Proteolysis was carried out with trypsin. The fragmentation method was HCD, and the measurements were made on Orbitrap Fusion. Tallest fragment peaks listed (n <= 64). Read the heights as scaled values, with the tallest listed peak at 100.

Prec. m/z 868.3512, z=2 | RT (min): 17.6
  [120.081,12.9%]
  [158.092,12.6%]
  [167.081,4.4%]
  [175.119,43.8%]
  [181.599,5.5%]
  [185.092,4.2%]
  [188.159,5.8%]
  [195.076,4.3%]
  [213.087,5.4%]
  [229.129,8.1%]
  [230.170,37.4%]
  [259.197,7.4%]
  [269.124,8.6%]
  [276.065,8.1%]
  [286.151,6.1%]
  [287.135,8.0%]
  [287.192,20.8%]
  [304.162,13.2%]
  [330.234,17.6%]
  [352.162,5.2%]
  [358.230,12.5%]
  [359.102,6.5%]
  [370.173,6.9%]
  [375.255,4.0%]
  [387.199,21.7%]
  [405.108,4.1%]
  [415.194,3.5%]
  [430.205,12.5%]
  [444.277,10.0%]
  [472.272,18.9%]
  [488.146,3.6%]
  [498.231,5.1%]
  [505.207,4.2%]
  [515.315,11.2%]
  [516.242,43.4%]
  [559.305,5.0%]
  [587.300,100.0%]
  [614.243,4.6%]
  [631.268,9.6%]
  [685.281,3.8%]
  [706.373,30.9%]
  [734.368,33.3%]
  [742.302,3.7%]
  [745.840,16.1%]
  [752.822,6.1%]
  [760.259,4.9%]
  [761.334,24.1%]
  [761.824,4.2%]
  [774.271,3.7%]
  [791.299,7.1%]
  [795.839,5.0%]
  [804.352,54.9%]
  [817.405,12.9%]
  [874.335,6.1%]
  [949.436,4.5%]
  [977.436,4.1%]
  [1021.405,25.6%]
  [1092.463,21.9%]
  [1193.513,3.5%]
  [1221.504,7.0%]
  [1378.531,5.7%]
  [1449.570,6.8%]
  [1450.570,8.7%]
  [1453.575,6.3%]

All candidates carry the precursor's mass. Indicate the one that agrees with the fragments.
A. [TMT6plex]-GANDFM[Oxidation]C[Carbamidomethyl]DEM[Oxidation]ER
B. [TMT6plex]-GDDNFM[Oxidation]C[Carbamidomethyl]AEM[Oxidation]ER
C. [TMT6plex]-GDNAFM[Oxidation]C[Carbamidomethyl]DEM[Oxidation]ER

A
A count of matched b and y ions gives 7 for A, 3 for B and 5 for C.

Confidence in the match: 99%
Ions assigned:
587.300: b4
175.119: y1
516.242: y4-64
230.170: tag ion
734.368: b5
706.373: a5
1092.463: b8-64
387.199: y3-64
287.192: b1
472.272: b3
330.234: a2
304.162: y2
120.081: imm(F)
817.405: b6-64
158.092: y1-17
358.230: b2
444.277: a3
631.268: y5-64
287.135: y2-17
259.197: a1
791.299: y6-64
1221.504: b9-64
286.151: y2-18
559.305: a4
977.436: b7-64
405.108: int(C[Carbamidomethyl]DE)